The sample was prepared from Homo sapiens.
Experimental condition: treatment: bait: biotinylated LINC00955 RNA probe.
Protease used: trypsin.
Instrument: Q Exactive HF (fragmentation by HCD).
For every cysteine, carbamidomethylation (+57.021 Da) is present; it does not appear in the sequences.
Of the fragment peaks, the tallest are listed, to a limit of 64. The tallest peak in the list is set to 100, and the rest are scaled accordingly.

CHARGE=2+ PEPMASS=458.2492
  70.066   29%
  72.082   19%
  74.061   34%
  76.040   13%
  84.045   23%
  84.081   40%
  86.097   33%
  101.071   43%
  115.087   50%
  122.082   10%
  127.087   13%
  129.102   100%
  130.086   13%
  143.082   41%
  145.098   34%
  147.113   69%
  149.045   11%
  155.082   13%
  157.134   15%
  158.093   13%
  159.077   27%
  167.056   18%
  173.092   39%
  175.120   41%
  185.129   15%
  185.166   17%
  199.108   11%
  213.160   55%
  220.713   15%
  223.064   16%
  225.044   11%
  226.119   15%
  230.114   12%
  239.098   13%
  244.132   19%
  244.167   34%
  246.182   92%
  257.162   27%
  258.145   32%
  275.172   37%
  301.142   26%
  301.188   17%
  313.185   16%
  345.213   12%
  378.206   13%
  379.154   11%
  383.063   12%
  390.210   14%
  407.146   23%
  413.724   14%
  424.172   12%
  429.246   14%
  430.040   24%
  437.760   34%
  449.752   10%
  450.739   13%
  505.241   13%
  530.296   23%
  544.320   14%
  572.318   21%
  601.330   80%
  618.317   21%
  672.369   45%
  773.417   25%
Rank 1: AATAATQGPK [very strong, 99%]
Elemental formula: C38H66N12O14 | Monoisotopic mass: 914.4821 Da | Precursor error: +1.9 ppm | Share of listed intensity explained: 44% | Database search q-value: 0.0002 | Protein match: Zinc finger protein 48 (ZNF48, Q96MX3) | Species: Homo sapiens | Observed mass: 914.484 Da | Stretches of unproven order: none
Assignments:
- Imm-P, 70.066
- Imm-T, 74.061
- Imm-Q-NH3, 84.045
- Imm-K-NH3, 84.081
- Imm-Q, 101.071
- a2, 115.087
- y1-H2O, 129.102
- y1-NH3, 130.086
- b2, 143.082
- y1, 147.113
- b3-H2O, 226.119
- b3, 244.132
- y2, 244.167
- y3, 301.188
- y8-H2O²⁺, 378.206
- y9-H2O²⁺, 413.724
- y4, 429.246
- y5, 530.296
- y6, 601.330
- y7, 672.369
- y8, 773.417